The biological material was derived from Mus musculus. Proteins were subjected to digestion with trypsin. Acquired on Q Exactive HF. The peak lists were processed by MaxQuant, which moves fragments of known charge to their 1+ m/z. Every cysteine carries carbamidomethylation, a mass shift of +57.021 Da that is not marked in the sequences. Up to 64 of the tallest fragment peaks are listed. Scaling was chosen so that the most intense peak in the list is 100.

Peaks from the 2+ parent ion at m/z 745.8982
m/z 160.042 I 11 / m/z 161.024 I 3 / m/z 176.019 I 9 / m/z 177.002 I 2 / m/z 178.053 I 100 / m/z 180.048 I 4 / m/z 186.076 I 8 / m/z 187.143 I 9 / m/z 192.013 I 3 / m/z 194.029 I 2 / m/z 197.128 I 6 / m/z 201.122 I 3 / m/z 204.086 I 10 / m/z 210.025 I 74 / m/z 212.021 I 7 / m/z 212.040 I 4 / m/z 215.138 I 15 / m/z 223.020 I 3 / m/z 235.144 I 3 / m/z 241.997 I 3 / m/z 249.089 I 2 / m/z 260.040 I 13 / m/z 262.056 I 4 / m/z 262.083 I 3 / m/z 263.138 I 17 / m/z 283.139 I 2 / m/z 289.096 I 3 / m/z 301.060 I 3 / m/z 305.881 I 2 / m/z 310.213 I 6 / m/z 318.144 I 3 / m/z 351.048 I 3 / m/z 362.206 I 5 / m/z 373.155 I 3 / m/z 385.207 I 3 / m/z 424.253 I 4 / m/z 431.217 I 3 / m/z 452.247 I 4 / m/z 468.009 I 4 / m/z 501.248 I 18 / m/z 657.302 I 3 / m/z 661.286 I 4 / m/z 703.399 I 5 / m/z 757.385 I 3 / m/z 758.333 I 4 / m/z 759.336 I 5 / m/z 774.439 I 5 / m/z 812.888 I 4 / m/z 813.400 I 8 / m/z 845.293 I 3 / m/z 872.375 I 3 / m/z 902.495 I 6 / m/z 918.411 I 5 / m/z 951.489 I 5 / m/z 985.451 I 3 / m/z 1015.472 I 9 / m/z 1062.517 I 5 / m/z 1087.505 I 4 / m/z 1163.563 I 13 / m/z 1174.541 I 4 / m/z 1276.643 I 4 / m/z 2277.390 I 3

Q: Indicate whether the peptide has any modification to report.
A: Negative.

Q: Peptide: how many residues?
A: 13 residues in total.

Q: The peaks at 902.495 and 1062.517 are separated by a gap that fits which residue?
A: A gap of 160.022 fits cysteine (C) with carbamidomethylation, residue mass 160.031.

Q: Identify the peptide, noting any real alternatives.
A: ITITCQATQDIVK
Chance of being right: 0.99

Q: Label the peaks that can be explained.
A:
  703.399 y6
  774.439 y7
  902.495 y8
  1062.517 y9
  1163.563 y10
  1276.643 y11
  215.138 b2
  197.128 b2-H2O
  310.213 b3-H2O
  187.143 a2

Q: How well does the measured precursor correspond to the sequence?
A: Taking 745.8978 as the calculated m/z, the error equals +0.5 ppm.

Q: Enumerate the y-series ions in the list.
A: y6, y7, y8, y9, y10 and y11.